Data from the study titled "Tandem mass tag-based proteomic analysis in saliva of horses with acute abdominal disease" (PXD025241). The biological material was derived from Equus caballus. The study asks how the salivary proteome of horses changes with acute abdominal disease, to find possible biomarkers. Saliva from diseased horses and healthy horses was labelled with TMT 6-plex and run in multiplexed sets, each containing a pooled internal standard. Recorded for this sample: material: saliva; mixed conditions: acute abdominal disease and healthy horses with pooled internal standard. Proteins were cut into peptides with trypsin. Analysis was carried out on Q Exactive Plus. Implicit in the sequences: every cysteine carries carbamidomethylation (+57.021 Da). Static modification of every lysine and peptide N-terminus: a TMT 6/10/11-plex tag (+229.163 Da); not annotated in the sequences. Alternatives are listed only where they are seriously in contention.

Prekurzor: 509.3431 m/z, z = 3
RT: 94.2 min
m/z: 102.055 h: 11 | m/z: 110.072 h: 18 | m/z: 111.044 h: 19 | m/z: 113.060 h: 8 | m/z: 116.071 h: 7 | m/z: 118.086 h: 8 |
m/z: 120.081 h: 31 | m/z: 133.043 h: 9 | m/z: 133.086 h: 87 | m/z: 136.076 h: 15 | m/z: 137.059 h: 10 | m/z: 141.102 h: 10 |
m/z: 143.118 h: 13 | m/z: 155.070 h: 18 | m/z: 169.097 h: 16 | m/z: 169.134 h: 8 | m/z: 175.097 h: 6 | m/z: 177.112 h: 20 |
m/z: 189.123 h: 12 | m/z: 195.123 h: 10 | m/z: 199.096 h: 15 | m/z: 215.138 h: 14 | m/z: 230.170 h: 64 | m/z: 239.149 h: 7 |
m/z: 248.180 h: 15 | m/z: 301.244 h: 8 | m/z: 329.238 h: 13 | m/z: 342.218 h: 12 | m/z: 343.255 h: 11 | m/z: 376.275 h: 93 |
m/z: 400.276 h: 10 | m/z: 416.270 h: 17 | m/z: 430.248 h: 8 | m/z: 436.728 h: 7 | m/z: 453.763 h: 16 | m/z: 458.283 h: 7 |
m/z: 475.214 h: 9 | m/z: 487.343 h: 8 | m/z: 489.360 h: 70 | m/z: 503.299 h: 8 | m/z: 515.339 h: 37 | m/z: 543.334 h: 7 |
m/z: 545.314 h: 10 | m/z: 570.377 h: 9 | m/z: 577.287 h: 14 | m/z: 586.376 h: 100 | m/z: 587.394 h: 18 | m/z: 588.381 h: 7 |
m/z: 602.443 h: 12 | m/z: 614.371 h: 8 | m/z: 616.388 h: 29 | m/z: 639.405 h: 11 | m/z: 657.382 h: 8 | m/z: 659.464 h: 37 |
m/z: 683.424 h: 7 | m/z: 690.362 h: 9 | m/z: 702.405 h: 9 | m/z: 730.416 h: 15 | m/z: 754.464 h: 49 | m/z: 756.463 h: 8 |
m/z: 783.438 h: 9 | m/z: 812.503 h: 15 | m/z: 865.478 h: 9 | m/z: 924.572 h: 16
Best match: VSVAPALGLIK
Confidence: 0.99
Calculated mass: 1525.0009 Da
Mass error: +4.3 ppm
Share of listed intensity explained: 44%
From protein: Jacalin-type lectin domain-containing protein (A0A3Q2I8J7)
Protein's organism: Equus caballus
Precursor neutral mass: 1525.007 Da
Residues the ladder does not order: none
Peak labels: whole tag (230.170); a(1) (301.244); b(1) (329.238); y(1) (376.275); b(2) (416.270); a(3) (487.343); y(2) (489.360); b(3) (515.339); b(4) (586.376); y(3) (602.443); y(4) (659.464); b(5) (683.424); b(6) (754.464); b(8) (924.572)